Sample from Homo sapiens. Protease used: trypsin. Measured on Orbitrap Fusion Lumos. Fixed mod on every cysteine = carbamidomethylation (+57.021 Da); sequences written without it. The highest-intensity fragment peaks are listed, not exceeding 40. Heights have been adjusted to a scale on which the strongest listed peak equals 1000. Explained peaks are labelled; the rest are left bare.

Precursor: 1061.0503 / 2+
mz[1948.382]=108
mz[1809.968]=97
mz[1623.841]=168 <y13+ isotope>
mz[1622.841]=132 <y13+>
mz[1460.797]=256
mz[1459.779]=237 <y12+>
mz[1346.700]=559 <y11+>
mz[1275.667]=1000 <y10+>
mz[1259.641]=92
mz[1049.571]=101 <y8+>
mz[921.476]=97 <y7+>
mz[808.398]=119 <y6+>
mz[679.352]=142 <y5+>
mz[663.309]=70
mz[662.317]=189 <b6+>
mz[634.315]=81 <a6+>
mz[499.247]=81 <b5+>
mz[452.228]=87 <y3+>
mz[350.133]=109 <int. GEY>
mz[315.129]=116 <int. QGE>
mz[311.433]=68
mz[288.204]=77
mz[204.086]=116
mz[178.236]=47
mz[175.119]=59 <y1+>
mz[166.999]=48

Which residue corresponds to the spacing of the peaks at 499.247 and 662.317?
Taking the difference yields 163.070, in agreement with tyrosine (Y), residue mass 163.063.

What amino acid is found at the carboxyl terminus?
Arginine (R).

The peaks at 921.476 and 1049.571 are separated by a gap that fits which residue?
Delta = 128.095; match: lysine (K) (residue mass 128.095).

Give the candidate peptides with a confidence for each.
LAQGEYIAPEKIENIYNR (0.99)

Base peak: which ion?
The ion at m/z 1275.667 is y10+, corresponding to the last 10 residues (PEKIENIYNR), charge 1+.

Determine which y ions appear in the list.
y1, y3, y5, y6, y7, y8, y10, y11, y12 and y13.

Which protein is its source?
Long-chain-fatty-acid--CoA ligase 5 (ACSL5, Q9ULC5), residues 547 to 564.